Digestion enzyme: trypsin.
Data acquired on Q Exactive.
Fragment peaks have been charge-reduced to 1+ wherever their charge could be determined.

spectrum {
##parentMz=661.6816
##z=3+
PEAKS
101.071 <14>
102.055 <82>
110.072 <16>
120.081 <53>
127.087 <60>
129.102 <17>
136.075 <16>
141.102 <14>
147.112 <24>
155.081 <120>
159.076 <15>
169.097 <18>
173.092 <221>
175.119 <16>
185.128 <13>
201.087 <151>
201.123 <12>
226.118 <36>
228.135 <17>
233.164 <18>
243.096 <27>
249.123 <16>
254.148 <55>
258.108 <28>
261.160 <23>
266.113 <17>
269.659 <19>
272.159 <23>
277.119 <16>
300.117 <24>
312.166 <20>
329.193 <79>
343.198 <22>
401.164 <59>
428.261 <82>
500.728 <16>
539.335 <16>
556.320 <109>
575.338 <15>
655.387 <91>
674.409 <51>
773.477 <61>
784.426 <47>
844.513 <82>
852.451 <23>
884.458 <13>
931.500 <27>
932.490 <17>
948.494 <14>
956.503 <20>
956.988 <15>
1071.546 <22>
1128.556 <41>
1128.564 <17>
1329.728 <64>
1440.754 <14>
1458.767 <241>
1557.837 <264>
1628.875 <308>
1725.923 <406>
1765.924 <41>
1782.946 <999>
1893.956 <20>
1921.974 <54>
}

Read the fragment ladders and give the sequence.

Precursor at m/z 661.6816 and 3+, hence neutral mass 1982.023 Da.

y series read C-terminus first; origin at water plus a proton (19.018):
y1 175.119: +156.101 = R
y3 329.193: +154.074 = a gap, perhaps G + P
y4 428.261: +99.068 = V
y5 556.320: +128.059 = Q
y6 655.387: +99.067 = V
y7 784.426: +129.039 = E
y8 931.500: +147.074 = F
y 1329.728: +398.228 = a stretch of undetermined residues
y 1458.767: +129.039 = E
y 1557.837: +99.070 = V
y 1628.875: +71.038 = A
y 1725.923: +97.048 = P
y 1782.946: +57.023 = G
The last y ion falls 200.08 short of MH+, which corresponds to a gap, perhaps A + E

Series: b; read from: N-terminus; start: a proton (1.007):
b2 201.087: +200.080 = a gap, perhaps A + E
b3 258.108: +57.021 = G

Partial sequence: [gap 200.080]GPAVE[gap 398.228]FEVQV[gap 154.074]R.

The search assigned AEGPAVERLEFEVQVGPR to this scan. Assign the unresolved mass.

The gap of 200.080 is AE, calculated 200.080.
The gap of 398.228 is RLE, calculated 398.228.
The gap of 154.074 is GP, calculated 154.074.
Calculated mass 1982.022 Da; observed 1982.023 Da.

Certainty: 0.99
Fragment annotation:
immonium Q 101.071
immonium E 102.055
immonium F 120.081
int. GP-28 127.087
int. PA-28 141.102
int. GP 155.081
int. PA 169.097
a(2) 173.092
y(1) 175.119
b(2) 201.087
int. GPA 226.118
int. VQ 228.135
int. EF-28 249.123
int. VGP 254.148
b(3) 258.108
int. EF 277.119
y(3)-17 312.166
y(3) 329.193
y(4) 428.261
y(5) 556.320
y(6) 655.387
y(7) 784.426
y(8) 931.500
y(17)^2 956.503
y(11) 1329.728
y(12)-18 1440.754
y(12) 1458.767
y(13) 1557.837
y(14) 1628.875
y(15) 1725.923
y(16)-17 1765.924
y(16) 1782.946